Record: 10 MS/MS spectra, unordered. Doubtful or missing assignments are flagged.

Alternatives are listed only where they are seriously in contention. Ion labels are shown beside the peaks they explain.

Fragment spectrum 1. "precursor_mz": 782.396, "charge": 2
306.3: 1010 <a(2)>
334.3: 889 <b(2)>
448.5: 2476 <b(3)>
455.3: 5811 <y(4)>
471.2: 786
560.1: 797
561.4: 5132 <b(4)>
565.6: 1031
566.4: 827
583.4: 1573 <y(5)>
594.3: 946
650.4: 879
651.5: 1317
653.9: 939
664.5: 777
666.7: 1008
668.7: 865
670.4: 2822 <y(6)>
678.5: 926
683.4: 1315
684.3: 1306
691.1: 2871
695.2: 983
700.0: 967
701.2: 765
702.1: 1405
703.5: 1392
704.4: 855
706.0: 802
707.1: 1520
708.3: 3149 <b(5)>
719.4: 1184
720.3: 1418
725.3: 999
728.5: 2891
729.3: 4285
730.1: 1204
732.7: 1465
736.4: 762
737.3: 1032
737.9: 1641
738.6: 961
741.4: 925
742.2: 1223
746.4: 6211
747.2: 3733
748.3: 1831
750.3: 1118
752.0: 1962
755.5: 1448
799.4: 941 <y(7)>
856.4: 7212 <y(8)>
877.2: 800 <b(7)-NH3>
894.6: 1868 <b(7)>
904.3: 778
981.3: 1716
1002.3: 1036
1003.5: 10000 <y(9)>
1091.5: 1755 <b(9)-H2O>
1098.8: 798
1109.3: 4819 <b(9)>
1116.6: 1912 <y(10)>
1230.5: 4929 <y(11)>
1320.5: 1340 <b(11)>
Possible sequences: {"[Carbamidomethyl]-YLNIFGESQPNPK": 0.70}

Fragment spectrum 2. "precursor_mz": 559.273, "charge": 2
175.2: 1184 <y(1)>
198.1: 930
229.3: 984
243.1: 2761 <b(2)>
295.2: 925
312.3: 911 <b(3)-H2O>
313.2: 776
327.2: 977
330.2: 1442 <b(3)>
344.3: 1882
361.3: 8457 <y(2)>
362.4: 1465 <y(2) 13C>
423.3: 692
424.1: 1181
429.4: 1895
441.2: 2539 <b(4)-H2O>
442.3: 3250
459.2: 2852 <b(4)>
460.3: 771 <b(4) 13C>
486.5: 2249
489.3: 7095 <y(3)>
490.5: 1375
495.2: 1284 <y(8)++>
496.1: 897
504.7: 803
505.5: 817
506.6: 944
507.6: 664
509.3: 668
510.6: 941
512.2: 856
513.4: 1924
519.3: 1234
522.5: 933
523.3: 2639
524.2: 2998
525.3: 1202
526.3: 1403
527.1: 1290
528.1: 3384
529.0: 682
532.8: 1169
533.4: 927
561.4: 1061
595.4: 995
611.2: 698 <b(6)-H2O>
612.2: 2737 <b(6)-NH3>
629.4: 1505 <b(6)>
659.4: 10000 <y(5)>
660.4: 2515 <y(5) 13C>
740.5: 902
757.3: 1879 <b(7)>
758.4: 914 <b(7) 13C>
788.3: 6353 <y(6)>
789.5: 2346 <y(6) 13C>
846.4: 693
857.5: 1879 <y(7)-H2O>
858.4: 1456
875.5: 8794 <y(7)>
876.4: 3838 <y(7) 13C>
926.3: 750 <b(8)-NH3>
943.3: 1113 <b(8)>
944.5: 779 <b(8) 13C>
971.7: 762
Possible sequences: {"[Carbamidomethyl]-ANSEVAQWR": 0.70}

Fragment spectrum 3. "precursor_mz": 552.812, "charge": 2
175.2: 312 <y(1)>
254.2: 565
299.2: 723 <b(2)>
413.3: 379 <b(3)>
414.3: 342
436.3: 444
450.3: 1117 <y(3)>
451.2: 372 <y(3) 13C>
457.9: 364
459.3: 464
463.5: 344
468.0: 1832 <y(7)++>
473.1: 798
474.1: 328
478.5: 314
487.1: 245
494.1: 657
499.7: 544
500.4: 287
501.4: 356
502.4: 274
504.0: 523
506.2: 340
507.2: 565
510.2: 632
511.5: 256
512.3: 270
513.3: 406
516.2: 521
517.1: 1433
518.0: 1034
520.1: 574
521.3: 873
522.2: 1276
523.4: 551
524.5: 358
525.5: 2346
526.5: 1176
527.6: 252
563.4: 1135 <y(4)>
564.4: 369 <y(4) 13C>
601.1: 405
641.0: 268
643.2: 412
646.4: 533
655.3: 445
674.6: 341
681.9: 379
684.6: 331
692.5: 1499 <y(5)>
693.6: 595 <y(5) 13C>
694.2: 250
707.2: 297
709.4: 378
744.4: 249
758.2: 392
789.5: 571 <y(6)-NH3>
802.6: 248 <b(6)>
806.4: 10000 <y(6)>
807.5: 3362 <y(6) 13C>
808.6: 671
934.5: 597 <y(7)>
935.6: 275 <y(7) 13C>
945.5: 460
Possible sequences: {"[Carbamidomethyl]-LKNELFQR": 0.85}

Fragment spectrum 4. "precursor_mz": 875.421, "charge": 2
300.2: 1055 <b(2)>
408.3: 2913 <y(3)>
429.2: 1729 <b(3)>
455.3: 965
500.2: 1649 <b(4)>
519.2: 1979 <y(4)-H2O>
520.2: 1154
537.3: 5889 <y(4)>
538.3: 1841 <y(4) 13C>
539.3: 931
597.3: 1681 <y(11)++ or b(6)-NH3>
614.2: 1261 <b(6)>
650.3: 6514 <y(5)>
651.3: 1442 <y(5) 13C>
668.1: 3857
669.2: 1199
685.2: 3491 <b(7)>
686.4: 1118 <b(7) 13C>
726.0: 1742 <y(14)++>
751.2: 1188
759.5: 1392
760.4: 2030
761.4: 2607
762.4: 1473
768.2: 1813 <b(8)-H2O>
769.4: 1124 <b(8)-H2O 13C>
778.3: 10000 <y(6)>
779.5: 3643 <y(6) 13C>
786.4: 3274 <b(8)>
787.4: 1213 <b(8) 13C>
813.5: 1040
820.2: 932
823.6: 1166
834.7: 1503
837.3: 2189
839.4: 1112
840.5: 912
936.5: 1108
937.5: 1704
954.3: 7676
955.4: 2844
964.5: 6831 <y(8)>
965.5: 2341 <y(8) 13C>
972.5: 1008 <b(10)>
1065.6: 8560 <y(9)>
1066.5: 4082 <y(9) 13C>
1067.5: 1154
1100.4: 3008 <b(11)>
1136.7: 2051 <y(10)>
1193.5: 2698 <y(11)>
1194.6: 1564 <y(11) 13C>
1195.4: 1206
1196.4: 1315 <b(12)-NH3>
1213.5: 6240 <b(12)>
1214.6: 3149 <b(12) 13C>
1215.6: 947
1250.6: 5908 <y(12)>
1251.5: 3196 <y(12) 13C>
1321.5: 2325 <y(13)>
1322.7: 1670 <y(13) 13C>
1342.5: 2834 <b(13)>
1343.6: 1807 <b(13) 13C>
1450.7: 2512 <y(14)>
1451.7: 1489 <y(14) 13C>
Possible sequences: {"[Carbamidomethyl]-LEEAGGATSVQIEM[Oxidation]NK": 0.65}

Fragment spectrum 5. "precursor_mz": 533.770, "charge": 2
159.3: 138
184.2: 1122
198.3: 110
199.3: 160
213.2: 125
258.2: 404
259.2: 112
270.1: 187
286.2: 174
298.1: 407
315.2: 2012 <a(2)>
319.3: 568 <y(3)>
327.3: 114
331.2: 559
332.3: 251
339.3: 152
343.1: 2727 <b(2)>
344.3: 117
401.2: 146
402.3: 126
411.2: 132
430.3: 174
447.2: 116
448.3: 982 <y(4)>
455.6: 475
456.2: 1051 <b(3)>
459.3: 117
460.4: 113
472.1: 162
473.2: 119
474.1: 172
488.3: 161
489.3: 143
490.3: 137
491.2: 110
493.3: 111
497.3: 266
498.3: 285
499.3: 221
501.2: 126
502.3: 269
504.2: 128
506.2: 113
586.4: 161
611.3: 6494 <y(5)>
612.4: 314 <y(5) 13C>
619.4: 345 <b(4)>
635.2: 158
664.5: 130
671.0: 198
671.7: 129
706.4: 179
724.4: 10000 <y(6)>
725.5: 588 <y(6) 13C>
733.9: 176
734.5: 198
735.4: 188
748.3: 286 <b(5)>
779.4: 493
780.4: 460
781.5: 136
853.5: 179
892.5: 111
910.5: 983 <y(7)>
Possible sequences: {"[Carbamidomethyl]-VWLYEGSR": 0.85}

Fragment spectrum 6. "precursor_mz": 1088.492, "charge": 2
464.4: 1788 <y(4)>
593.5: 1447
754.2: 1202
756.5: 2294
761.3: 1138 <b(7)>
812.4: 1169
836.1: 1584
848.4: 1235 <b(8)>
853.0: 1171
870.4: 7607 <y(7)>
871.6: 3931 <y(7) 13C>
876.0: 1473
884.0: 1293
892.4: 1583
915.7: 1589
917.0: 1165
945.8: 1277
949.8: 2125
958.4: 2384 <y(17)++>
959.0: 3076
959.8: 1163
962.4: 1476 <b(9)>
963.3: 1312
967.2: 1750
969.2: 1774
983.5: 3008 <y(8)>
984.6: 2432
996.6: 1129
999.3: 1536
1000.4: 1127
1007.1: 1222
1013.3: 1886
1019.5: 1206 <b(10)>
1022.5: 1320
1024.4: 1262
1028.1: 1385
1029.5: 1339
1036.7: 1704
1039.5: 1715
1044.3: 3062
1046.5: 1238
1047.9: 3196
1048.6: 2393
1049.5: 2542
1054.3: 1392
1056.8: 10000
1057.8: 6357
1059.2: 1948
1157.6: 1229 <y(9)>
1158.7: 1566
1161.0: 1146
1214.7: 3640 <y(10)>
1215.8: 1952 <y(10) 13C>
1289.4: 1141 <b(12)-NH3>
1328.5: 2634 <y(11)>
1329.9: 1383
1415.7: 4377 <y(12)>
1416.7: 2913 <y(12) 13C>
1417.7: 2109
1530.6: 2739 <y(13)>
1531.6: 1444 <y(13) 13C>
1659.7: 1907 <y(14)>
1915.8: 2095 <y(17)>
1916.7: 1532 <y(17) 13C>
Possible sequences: {"LM[Oxidation]AGQEDSNGC[Propionamide]INYEAFVK": 0.75}

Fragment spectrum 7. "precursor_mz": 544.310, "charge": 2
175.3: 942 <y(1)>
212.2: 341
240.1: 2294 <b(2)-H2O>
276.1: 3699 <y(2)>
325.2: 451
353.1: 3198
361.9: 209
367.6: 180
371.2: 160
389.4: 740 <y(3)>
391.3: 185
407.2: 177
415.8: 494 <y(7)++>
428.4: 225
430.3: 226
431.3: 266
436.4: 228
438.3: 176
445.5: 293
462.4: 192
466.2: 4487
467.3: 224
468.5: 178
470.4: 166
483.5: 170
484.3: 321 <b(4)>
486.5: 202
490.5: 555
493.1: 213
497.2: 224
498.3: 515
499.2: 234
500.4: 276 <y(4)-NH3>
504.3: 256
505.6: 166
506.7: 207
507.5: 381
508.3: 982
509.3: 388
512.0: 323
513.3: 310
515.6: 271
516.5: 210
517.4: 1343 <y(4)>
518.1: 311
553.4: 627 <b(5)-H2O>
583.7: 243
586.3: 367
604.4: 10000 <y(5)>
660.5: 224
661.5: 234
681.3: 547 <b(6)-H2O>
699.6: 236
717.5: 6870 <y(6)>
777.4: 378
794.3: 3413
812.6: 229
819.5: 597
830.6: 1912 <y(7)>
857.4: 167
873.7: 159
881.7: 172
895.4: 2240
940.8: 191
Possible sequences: {"E[Carbamidomethyl]ALISQLTR": 0.40, "[Carbamidomethyl]-EALISQLTR": 0.15}
The doubt is over which residue is modified.

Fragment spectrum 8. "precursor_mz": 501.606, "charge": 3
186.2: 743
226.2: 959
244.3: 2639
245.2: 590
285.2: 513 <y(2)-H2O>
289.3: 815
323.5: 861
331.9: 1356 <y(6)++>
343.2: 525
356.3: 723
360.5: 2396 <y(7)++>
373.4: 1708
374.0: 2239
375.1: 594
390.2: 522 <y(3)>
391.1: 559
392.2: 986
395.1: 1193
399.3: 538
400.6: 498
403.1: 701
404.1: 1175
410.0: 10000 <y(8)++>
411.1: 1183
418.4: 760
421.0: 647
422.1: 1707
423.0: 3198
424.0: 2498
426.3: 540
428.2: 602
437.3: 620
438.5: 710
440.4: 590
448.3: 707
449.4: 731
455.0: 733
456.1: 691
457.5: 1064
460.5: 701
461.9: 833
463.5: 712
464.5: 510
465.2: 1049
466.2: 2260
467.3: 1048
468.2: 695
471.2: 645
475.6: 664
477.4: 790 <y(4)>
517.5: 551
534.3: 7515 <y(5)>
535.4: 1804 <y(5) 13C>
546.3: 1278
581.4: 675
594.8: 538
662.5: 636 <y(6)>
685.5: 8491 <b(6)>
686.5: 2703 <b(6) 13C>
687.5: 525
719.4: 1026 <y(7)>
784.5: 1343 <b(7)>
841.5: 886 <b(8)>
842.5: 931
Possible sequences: {"[Carbamidomethyl]-TRLAADVGKGSSQR": 0.65}

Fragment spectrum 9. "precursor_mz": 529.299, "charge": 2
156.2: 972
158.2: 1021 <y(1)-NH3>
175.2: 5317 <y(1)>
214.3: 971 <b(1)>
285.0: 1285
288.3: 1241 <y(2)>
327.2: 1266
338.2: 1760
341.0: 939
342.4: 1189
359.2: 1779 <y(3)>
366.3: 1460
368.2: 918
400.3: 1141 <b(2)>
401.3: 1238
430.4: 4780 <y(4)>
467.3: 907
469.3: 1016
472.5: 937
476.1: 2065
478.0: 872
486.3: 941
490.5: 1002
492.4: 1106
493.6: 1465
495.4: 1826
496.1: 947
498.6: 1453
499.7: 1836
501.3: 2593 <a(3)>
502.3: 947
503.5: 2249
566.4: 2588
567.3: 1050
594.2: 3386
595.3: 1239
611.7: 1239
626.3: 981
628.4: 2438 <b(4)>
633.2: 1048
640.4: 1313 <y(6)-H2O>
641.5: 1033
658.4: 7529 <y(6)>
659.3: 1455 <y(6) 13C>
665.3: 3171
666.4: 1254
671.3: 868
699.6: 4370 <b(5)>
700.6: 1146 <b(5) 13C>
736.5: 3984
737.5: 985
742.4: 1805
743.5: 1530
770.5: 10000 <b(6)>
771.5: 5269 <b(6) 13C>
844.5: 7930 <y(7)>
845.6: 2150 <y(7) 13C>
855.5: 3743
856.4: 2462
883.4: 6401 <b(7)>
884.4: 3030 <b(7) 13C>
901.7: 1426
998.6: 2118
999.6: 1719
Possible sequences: {"[Carbamidomethyl]-RWEVAALR": 0.90}

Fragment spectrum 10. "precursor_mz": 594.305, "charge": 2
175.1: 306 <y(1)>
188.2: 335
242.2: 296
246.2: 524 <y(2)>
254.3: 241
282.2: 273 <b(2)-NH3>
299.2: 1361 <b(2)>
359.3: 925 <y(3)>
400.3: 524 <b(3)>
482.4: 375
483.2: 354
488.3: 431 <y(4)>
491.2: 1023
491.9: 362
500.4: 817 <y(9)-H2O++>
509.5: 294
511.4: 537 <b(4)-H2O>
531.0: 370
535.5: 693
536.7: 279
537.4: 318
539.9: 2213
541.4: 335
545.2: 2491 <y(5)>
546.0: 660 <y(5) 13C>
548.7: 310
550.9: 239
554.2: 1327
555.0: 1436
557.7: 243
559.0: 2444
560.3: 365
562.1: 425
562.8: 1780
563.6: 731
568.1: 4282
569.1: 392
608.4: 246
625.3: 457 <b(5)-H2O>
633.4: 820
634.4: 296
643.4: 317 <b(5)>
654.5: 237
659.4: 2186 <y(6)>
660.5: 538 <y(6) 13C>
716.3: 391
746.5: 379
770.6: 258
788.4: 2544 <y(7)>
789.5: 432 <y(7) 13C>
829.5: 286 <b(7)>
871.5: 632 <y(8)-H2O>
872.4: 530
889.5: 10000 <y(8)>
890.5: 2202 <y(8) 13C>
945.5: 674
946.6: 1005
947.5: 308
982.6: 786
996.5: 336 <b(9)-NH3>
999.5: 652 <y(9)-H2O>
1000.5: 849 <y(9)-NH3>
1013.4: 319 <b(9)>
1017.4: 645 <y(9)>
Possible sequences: {"[Carbamidomethyl]-LQTENGELAR": 0.80}

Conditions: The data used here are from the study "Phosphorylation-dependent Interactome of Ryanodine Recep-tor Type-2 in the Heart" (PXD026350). The specimen is from Mus musculus. The study maps proteins that bind the cardiac ryanodine receptor RyR2 in mouse ventricles and asks how phosphorylation at serine 2814 changes these interactions. Wild-type ventricular lysates were pulled down with anti-RyR2 antibody, IgG isotype control or beads only. Parallel anti-RyR2 pull-downs were done from wild-type, S2814A (non-phosphorylatable) and S2814D (phosphomimetic) knock-in mice. Protease used: trypsin. Tandem mass spectra were obtained on LTQ Orbitrap Discovery by means of CID fragmentation. Low-resolution MS/MS; allow 0.5 m/z on fragment masses.